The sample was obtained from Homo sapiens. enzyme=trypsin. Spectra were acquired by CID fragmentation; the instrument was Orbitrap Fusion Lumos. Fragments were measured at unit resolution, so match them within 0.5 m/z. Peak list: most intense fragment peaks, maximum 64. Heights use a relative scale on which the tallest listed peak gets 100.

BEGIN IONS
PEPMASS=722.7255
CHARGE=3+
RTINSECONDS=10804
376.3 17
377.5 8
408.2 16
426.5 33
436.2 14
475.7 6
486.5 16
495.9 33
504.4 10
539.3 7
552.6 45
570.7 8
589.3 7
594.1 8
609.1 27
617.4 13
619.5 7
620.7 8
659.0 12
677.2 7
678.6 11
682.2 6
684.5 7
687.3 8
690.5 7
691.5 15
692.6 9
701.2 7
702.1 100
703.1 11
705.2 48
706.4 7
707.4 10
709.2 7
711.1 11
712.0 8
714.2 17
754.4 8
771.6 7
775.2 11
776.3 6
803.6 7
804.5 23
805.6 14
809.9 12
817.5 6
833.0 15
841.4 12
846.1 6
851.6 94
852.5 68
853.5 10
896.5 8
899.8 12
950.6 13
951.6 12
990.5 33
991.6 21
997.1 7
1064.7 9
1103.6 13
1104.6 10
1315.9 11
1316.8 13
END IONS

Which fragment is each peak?
486.5: y4
617.4: y5 +M
754.4: y6 +H
851.6: y7 +P
426.5: y7++
950.6: y8 +V
436.2: y11+++ +ELL
682.2: y12++ +G
691.5: b5
804.5: b6 +I
990.5: b8 +GE
495.9: b8++
1103.6: b9 +L
552.6: b9++
609.1: b10++ +L
1315.9: b11 +V
707.4: b12++ +P
841.4: b14++ +HM
692.6: b5 iso1
805.6: b6 iso1
991.6: b8 iso1
1104.6: b9 iso1

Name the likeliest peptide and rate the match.
  [+229.1629]-M[+15.9949]AAGDIGELLVPHMPTIR | confident

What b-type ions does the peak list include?
b5, b6, b8, b9, b10, b11, b12 and b14.

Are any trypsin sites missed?
Missed sites: 0.

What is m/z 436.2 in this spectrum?
The peak at m/z 436.2 belongs to y11+++, i.e. the last 11 residues (ELLVPHMPTIR), charge 3+.

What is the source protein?
Ubiquitin carboxyl-terminal hydrolase 13 (USP13, Q92995), residues 19 to 36.